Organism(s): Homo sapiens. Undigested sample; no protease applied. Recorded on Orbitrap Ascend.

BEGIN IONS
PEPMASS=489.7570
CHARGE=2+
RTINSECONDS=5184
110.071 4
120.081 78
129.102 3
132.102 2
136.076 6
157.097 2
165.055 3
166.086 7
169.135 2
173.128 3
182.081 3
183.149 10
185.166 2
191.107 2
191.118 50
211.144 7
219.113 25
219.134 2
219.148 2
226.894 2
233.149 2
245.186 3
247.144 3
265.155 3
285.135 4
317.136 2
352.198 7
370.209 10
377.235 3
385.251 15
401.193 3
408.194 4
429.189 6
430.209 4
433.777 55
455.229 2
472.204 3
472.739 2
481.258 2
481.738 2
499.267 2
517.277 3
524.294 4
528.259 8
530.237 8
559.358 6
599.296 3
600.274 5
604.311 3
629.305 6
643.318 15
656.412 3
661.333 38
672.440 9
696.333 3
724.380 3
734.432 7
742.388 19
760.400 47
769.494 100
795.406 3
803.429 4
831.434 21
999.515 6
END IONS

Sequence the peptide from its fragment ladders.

The precursor at m/z 489.7570 with charge 2+ has a neutral mass of 977.499 Da.

y series, C-terminal residue first, counted from water plus a proton (19.018):
y1 132.102: +113.084 = L/I
y2 233.149: +101.047 = T
y3 370.209: +137.060 = H
y4 517.277: +147.068 = F
y5 604.311: +87.034 = S
y6 661.333: +57.022 = G
y7 760.400: +99.067 = V
y8 831.434: +71.034 = A
Beyond the last y ion, up to the whole peptide (MH+): 147.07 = F

Matched to FAVGSFHTL, 977.497 Da calc. The mass differences alone cannot distinguish L from I.

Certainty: secure, 99%
Identified fragments: imm H = 110.07, imm F = 120.08, int(VG-CO) = 129.10, y1+ = 132.10, int(VG) = 157.10, a2+ = 191.12, b2+ = 219.11, y2+ = 233.15, int(FH) = 285.14, y3-H2O+ = 352.20, y3+ = 370.21, int(GSFH) = 429.19, y4-H2O+ = 499.27, y4+ = 517.28, y5+ = 604.31, y6-H2O+ = 643.32, y6+ = 661.33, y7-H2O+ = 742.39, y7+ = 760.40, y8+ = 831.43